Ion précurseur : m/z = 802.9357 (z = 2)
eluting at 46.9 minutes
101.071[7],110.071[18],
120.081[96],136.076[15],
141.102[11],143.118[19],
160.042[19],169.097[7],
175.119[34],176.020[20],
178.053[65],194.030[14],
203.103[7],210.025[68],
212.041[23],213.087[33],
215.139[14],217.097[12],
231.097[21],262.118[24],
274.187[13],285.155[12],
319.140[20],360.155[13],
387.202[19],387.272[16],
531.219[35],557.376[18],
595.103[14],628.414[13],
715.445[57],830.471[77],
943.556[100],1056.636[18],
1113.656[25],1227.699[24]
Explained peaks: y(1) at 175.119, y(2) at 274.187, y(3) at 387.272, y(5) at 557.376, y(6) at 628.414, y(7) at 715.445, y(8) at 830.471, y(9) at 943.556, y(10) at 1056.636, y(11) at 1113.656, y(12) at 1227.699, b(2) at 231.097, b(2)-H2O at 213.087, b(3)-H2O at 360.155, b(5)-H2O at 531.219, a(2) at 203.103, internal FN at 262.118, internal NGL at 285.155, internal FNG at 319.140, imm F at 120.081
Proposed peptide: ETFNGLLDSAGLLVR (confident)
Mods: none
Molecular formula: C71H117N19O23
Error: -0.1 ppm
Matched intensity: 66%
Cleavages seen: 12 of 14
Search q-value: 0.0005
Precursor neutral mass: 1603.857 Da
Order not fixed by the main ion series: E1-T2, G11-L12

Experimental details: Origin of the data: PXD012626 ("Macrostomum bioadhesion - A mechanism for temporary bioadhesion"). Origin (species): Macrostomum lignano. The study identifies the proteins behind temporary adhesion in the flatworm Macrostomum lignano. Adhesive footprints from intact and tail-amputated worms, deglycosylated tail tissue, and lectin PNA pull-downs with blocked-lectin controls were analysed by LC-MS/MS after digestion with different proteases. Sample conditions: strain: DV1; material: adhesive footprints. The enzyme used for digestion was trypsin. Setup: Q Exactive, HCD.